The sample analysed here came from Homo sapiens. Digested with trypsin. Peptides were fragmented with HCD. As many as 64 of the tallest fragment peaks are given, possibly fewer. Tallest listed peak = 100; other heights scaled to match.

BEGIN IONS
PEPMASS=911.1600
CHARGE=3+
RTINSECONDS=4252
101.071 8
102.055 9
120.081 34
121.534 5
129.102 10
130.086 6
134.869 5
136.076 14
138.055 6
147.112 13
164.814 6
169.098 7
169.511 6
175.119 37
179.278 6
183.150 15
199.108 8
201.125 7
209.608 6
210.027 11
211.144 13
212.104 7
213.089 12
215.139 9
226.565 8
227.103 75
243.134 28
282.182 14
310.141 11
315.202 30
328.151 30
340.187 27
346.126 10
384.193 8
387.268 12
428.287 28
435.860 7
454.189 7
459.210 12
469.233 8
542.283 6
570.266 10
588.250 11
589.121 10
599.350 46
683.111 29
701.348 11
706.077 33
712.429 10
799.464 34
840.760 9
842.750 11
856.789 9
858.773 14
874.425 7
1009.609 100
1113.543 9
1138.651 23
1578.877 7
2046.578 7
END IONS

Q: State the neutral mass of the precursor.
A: By the relation M = (m/z − 1.00728) × 3, M is 2730.458 Da.

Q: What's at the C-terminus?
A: Arginine (R)

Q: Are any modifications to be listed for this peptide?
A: No modification to report.

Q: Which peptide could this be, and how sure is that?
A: ETDIEIIPEIPETLEPLSLPDVLR
Posterior probability: 0.99

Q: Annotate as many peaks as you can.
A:
a1 102.055
y1 175.119
b2-18 213.089
int. PET-18 310.141
int. PET 328.151
int. IPE 340.187
b3 346.126
y3 387.268
b4 459.210
int. EIPE 469.233
b5 588.250
y5 599.350
b6 701.348
y6 712.429
y7 799.464
y9 1009.609
y10 1138.651
y14 1578.877

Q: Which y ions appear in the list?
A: y1, y3, y5, y6, y7, y9, y10 and y14.